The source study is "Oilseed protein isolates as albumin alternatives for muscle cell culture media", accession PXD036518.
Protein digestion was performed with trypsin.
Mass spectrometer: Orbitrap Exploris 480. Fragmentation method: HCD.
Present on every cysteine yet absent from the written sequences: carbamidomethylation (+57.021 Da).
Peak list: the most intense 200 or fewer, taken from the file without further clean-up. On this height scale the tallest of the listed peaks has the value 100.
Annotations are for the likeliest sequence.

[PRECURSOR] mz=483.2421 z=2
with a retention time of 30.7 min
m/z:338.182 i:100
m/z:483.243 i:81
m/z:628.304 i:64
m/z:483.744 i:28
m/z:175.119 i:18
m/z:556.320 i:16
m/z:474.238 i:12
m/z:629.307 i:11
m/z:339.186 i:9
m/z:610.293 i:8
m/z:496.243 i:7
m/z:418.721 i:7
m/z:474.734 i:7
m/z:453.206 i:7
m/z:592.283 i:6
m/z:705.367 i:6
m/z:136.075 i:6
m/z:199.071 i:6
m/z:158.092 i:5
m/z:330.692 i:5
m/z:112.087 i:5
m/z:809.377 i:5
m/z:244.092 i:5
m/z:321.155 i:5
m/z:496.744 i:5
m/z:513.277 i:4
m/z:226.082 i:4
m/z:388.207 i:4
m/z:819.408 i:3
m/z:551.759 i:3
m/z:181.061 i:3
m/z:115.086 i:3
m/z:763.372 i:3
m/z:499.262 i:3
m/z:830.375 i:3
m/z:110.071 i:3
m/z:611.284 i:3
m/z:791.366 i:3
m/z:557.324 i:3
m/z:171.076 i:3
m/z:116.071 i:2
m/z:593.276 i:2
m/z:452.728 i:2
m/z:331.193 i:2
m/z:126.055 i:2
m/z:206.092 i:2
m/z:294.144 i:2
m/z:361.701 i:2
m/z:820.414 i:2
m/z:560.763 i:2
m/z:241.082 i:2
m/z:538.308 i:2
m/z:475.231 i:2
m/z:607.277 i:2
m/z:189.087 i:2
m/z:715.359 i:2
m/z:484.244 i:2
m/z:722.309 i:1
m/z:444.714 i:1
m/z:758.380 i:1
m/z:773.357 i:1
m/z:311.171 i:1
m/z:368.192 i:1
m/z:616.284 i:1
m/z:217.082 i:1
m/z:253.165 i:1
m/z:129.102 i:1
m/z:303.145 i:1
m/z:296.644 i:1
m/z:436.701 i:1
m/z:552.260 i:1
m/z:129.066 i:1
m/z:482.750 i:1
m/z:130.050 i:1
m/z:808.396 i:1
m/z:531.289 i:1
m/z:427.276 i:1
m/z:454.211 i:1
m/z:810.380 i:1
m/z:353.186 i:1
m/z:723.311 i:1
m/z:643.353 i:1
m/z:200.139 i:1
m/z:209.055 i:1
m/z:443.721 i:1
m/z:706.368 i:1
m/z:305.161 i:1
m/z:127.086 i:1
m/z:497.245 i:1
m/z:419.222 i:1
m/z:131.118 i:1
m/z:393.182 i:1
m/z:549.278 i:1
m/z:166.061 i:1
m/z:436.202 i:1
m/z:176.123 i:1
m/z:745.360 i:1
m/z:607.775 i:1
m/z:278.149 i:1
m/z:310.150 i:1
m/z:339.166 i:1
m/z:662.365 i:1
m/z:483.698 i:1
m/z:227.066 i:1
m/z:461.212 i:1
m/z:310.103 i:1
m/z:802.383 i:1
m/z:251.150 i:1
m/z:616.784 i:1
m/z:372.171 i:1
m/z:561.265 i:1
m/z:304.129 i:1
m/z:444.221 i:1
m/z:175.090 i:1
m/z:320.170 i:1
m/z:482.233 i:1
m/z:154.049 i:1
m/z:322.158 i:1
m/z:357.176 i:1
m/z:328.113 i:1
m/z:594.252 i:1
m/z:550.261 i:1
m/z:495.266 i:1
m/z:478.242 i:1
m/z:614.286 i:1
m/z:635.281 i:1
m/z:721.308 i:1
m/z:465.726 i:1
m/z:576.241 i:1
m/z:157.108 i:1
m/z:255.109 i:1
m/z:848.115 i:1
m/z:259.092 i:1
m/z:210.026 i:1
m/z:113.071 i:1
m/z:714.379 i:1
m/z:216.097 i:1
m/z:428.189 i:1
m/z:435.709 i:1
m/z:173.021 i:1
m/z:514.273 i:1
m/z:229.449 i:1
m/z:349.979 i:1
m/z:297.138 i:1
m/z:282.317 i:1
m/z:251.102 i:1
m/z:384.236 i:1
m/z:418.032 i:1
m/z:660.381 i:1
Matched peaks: 112.09 is R-NH3 immonium; 136.08 is Y immonium; 157.11 is y1-H2O; 158.09 is y1-NH3; 175.12 is y1; 176.12 is y1 isotope; 216.10 is a2; 226.08 is b2-H2O; 227.07 is b2-NH3; 244.09 is b2; 296.64 is y4-NH3++; 305.16 is y4++; 320.17 is y2-H2O; 321.16 is y2-NH3; 322.16 is y2-NH3 isotope; 338.18 is y2; 339.17 is b3-H2O; 339.19 is y2 isotope; 353.19 is y5-NH3++; 357.18 is b3; 361.70 is y5++; 384.24 is internal-NLR; 418.72 is y6++; 419.22 is y6++ isotope; 453.21 is y3; 454.21 is y3 isotope; 474.24 is p-H2O++; 474.73 is p-NH3++; 475.23 is p-NH3++ isotope; 483.24 is p++; 483.74 is p++ isotope; 484.24 is p++ 2nd isotope; 495.27 is b4-H2O; 499.26 is internal-NLRD; 513.28 is b4; 592.28 is y4-NH3; 610.29 is b5-H2O; 628.30 is b5; 629.31 is b5 isotope; 705.37 is y5-NH3; 706.37 is y5-NH3 isotope; 763.37 is a6; 773.36 is b6-H2O; 791.37 is b6; 819.41 is y6-NH3; 820.41 is y6-NH3 isotope
Sequence: ENLRDYR (high)
Modified residues: none | Elemental formula: C40H64N14O14 | Share of listed intensity explained: 72% | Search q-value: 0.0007 | Specificity: one end was not made by the enzyme | Order taken from the database: none